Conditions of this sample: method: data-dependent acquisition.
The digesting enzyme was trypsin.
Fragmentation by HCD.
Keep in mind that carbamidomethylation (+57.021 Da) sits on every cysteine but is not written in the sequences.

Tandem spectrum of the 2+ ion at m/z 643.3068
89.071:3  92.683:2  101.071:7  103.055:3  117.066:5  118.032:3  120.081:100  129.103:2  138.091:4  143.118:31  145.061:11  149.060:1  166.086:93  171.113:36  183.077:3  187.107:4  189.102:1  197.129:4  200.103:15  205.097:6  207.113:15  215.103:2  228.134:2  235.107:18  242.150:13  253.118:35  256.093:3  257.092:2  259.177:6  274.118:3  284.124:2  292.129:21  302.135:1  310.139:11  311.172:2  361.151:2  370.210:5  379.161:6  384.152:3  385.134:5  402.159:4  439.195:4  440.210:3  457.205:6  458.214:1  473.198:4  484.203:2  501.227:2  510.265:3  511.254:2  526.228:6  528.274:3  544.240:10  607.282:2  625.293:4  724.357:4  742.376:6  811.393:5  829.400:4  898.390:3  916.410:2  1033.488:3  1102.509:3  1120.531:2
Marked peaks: {"immonium Q": 101.071, "GS-28 internal": 117.066, "immonium F": 120.081, "a(2)": 143.118, "GS internal": 145.061, "y(1)": 166.086, "b(2)": 171.113, "VS internal": 187.107, "AQ internal": 200.103, "FG internal": 205.097, "DV internal": 215.103, "y(2)-18": 235.107, "b(3)": 242.150, "y(2)": 253.118, "DVS-18 internal": 284.124, "y(3)-18": 292.129, "DVS internal": 302.135, "y(3)": 310.139, "b(4)": 370.210, "SFGS internal": 379.161, "QGTD internal": 402.159, "y(4)-18": 439.195, "y(4)": 457.205, "b(6)-18": 510.265, "b(6)-17": 511.254, "y(5)-18": 526.228, "b(6)": 528.274, "y(5)": 544.240, "b(7)-18": 625.293, "b(8)-18": 724.357, "b(8)": 742.376, "b(9)-18": 811.393, "b(9)": 829.400, "y(9)-18": 898.390, "y(9)": 916.410, "b(11)": 1033.488, "b(12)-18": 1102.509, "b(12)": 1120.531}
Suggested sequence: GLAQGTDVSFGSF
Conf.: 99%
Modified residues: none | Calculated mass: 1284.5986 Da | Share of listed intensity explained: 85% | Bond coverage: 9 of 12 | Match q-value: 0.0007